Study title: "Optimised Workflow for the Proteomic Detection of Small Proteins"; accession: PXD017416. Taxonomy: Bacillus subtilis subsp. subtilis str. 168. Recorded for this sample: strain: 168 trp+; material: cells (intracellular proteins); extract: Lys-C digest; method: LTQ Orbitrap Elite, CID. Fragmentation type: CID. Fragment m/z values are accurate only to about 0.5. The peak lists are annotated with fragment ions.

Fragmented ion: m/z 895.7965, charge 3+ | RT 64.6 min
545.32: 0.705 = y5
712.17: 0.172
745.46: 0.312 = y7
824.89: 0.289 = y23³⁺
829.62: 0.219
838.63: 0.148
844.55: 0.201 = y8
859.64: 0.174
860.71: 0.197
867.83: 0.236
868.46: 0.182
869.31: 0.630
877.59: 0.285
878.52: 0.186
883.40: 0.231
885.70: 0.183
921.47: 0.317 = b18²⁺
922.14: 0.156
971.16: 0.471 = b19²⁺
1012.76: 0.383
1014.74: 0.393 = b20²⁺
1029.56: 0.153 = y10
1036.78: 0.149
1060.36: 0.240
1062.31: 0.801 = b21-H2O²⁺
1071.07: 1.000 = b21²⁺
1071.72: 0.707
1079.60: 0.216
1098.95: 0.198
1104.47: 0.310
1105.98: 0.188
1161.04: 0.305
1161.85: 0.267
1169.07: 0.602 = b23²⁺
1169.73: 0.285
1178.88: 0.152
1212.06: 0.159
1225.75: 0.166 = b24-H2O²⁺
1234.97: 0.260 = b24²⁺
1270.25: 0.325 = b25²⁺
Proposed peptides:
1. GGVARMADPTIVEEVMNAVSIPVMAK	probable
Modified residues: none
Formula: C115H197N31O36S3
Monoisotopic mass: 2684.3700 Da
Mass error: -0.9 ppm
From protein: Pyridoxal 5'-phosphate synthase subunit PdxS (pdxS, P37527)
Location: 56-81
Taxon: Bacillus subtilis
Measured neutral mass: 2684.368 Da
Specificity: one end was not made by the enzyme
Order taken from the database: G1-V3, A4-M16, N17-A18, P22-V23